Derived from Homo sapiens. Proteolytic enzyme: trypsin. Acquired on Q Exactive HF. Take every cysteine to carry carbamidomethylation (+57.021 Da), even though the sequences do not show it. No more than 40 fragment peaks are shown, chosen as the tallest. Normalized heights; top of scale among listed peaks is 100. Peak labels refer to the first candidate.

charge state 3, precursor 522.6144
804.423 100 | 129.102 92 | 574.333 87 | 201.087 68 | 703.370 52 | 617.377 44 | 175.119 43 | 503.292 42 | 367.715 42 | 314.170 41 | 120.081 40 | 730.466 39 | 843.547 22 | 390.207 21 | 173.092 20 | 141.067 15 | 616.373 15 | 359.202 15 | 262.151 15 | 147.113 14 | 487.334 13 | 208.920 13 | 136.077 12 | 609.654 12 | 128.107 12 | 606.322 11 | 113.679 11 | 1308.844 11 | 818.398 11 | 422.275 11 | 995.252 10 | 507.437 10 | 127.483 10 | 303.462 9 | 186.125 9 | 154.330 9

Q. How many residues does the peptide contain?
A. Peptide length = 14 residues.

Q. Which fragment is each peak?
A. [(175.119, "y1"), (262.151, "y2"), (390.207, "y3"), (503.292, "y4"), (574.333, "y5"), (703.370, "y6"), (804.423, "y7"), (314.170, "internal-EAL"), (120.081, "Imm-F")]

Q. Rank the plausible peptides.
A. KSGKDFVTEALQSR (99%)

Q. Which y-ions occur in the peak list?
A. y1, y2, y3, y4, y5, y6 and y7.

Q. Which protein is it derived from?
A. Phosphomevalonate kinase (PMVK, Q15126), residues 19 to 32.

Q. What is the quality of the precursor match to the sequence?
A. That is an error of +0.3 ppm, since the calculated m/z is 522.6142.

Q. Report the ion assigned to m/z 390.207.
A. The identity of the m/z 390.207 peak is y3: the last 3 residues (QSR), charge 1+.